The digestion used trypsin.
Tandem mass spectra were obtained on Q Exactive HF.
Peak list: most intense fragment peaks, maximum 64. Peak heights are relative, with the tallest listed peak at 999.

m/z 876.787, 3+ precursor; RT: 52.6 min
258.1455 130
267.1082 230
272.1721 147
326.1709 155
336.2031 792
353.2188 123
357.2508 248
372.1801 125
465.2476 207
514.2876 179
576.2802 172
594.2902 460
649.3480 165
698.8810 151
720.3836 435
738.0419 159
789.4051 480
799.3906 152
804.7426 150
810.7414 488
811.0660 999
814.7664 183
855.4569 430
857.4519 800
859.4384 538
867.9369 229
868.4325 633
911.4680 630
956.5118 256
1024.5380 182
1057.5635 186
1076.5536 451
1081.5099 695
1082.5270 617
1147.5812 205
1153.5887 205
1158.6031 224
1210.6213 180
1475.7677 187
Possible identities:
* VVHEEFGILEGLM[Oxidation]TTVHATTATQK (high, 99%)
Molecular formula: C115H186N30O38S | Calculated mass: 2627.3265 Da | Intensity explained: 55% | Cleavages seen: 14 of 23 | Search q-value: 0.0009 | Precursor neutral mass: 2627.339 Da | Residues the ladder does not order: F6-I8, L12-M13, T19-K24
Peak identities:
y8+ 857.4519
b3+ 336.2031
b8+ 911.4680
b20-H2O++ 1082.5270
y16++ 859.4384
y22+++ 810.7414
b5+ 594.2902
y7+ 720.3836
y9+ 956.5118
int HE 267.1082
y11+ 1158.6031
b4+ 465.2476
b10+ 1153.5887
y14+ 1475.7677
y10+ 1057.5635
b9+ 1024.5380
b11+ 1210.6213
b5-H2O+ 576.2802
y6+ 649.3480
y2-NH3+ 258.1455